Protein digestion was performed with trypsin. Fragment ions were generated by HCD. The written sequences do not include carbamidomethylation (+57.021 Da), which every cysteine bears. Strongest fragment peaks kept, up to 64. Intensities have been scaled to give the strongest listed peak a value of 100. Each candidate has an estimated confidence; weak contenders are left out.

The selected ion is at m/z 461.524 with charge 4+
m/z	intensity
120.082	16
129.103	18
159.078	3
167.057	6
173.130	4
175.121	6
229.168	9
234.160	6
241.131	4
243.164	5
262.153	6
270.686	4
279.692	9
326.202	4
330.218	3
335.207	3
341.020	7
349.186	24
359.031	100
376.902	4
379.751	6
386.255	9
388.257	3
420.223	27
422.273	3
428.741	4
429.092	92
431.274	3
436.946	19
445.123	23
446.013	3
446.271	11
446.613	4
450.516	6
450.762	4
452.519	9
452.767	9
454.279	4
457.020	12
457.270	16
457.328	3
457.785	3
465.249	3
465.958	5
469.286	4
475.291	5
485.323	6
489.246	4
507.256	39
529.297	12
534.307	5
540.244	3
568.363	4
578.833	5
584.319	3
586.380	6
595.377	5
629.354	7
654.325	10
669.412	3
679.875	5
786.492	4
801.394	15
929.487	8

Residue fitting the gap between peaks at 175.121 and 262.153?
The spacing comes out at 87.032. That corresponds to serine (S), residue mass 87.032.

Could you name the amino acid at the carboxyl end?
Arginine, R.

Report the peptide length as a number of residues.
Length: 16 residues.

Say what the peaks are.
175.121 y1, 262.153 y2, 349.186 y3, 420.223 y4, 507.256 y5, 654.325 y6, 801.394 y7, 929.487 y8, 465.249 y8 2+, 529.297 y9 2+, 578.833 y10 2+, 629.354 y11 2+, 679.875 y12 2+, 386.255 b3, 485.323 b4, 243.164 b4 2+, 786.492 b7, 595.377 b10 2+, 475.291 b12 3+, 489.246 y5-H2O, 241.131 b2-NH3, 234.160 b4-H2O 2+, 568.363 b5-H2O, 669.412 b6-H2O, 335.207 b6-H2O 2+, 586.380 b10-H2O 2+, 457.328 a4, 457.020 prec-H2O 4+, 457.270 prec-NH3 4+, 159.078 int(SA), 120.082 F immonium

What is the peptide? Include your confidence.
TRKVTTVKKFFSASSR (0.99)

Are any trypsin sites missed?
4, after R2, K3, K8 and K9.

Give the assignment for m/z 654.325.
Assignment for m/z 654.325: y6, i.e. the last 6 residues (FSASSR), charge 1+.

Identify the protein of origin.
Rab5 GDP/GTP exchange factor (RABGEF1, Q9UJ41), residues 95 to 110.